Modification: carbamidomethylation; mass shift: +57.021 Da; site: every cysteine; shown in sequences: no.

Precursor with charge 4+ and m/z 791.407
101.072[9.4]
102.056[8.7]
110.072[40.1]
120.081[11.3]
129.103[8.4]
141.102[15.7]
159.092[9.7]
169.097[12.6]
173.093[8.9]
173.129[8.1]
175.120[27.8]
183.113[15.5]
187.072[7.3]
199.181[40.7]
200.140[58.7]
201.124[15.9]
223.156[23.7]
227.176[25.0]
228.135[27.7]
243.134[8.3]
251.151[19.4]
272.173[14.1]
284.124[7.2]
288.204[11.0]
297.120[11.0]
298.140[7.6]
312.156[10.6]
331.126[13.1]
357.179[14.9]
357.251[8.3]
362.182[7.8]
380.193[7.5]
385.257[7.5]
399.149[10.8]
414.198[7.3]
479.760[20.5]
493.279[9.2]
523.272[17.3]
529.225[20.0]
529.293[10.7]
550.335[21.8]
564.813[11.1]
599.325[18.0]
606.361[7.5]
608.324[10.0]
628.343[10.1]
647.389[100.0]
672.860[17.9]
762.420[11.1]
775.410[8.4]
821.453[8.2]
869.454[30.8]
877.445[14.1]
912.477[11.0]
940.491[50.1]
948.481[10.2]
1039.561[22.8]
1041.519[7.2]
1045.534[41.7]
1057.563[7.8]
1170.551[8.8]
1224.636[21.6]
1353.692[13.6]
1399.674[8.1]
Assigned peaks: 175.120 is y_1 +R, 288.204 is y_2 +L, 550.335 is y_4 +YV, 647.389 is y_5 +P, 762.420 is y_6 +D, 877.445 is y_7 +D, 948.481 is y_8 +A, 1045.534 is y_9 +P, 523.272 is y_9^2+, 251.151 is b_2 +HI, 380.193 is b_3 +E, 493.279 is b_4 +L, 606.361 is b_5 +L, 821.453 is b_7 +SQ, 479.760 is b_8^2+ +H, 529.293 is b_9^2+ +V, 564.813 is b_10^2+ +A, 608.324 is b_11^2+ +S, 362.182 is b_3-H2O, 940.491 is b_8-H2O, 1039.561 is b_9-H2O, 599.325 is b_11-H2O^2+, 672.860 is b_12-H2O^2+, 223.156 is a_2, 141.102 is PA-CO internal, 169.097 is PA internal, 173.129 is LS-CO internal, 183.113 is LS-H2O internal, 187.072 is AD internal, 199.181 is LL-CO internal, 200.140 is LN-CO internal, 201.124 is LS internal, 227.176 is LL internal, 228.135 is LN internal, 243.134 is IE internal, 284.124 is PAD internal, 331.126 is SGAD internal, 357.179 is GADL internal, 399.149 is PADD internal, 414.198 is ADLN internal, 529.225 is PTSGAD internal, 101.072 is imm. Q, 102.056 is imm. E, 110.072 is imm. H, 120.081 is imm. F
Shortlist:
  HIELLSQHVASFPTSGADLNPADDPYVLR [probable]
Monoisotopic mass: 3161.5782 Da
Intensity explained: 80%
Protein: PH domain-containing protein (NCU03886, Q7RZE1)

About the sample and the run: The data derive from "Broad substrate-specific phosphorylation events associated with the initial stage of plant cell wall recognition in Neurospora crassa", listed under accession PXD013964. The sample under study is from Neurospora crassa. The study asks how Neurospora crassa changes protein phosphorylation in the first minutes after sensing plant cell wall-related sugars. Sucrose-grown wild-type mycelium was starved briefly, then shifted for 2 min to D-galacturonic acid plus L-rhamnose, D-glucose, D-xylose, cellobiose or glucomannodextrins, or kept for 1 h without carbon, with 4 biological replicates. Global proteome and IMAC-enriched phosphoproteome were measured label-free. Mycelia lysed, reduced, alkylated, trypsin digested, C18 desalted; 200 µg peptides enriched for phosphopeptides by Fe3+-NTA IMAC; label-free LC-MS/MS on Q Exactive (HF) for global and phospho-proteome. The proteins had been digested by trypsin.